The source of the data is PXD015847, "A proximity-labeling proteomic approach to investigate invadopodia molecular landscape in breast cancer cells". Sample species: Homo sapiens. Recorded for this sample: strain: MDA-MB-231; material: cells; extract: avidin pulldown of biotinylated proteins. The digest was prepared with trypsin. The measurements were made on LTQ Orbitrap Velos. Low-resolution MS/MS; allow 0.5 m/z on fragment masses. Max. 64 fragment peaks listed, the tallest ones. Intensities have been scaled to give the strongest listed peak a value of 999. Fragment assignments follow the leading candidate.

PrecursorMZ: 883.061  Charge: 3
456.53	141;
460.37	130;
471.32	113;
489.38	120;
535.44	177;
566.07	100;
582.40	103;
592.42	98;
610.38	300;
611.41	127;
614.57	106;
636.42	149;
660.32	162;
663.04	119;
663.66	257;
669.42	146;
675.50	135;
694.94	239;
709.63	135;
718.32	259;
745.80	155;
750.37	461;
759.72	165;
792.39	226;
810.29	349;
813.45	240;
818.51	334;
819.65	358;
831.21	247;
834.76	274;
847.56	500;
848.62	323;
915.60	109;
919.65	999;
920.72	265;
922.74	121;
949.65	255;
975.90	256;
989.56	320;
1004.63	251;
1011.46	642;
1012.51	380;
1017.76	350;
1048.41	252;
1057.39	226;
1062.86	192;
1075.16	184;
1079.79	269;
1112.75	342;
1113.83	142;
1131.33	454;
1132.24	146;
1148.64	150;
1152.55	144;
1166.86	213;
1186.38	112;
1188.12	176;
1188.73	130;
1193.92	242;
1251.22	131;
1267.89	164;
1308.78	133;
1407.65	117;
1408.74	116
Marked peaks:
m/z 535.44: y4
m/z 663.66: y6
m/z 1011.46: y9
m/z 1112.75: y10
m/z 915.60: y17++
m/z 460.37: b4
m/z 818.51: b8
m/z 1004.63: b9
m/z 1148.64: b11
m/z 1407.65: b14
m/z 949.65: b18++
m/z 1193.92: b23++
m/z 759.72: b15-H2O++
m/z 810.29: b16-H2O++
m/z 750.37: y7 or y14++
m/z 1057.39: b21++ or y20-H2O++
m/z 1251.22: b24++ or y24-H2O++
m/z 1012.51: y9 13C
m/z 1113.83: y10 13C
m/z 1408.74: b14 13C
Best candidate: KTDN[+0.9840]GTEAWGSSATQTFNSGAC[+57.0215]IDK
P(correct): 85%
Alternatives: other - 15%
Modifications: deamidation on N4 and carbamidomethylation on C22
Formula: C109H167N31O44S
Matched intensity: 34%
Cleavages seen: 11 of 24
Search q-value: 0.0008
Protein match: Trinucleotide repeat-containing gene 6A protein (TNRC6A, Q8NDV7)
Location: 745-769
Taxon: Homo sapiens
Measured neutral mass: 2646.161 Da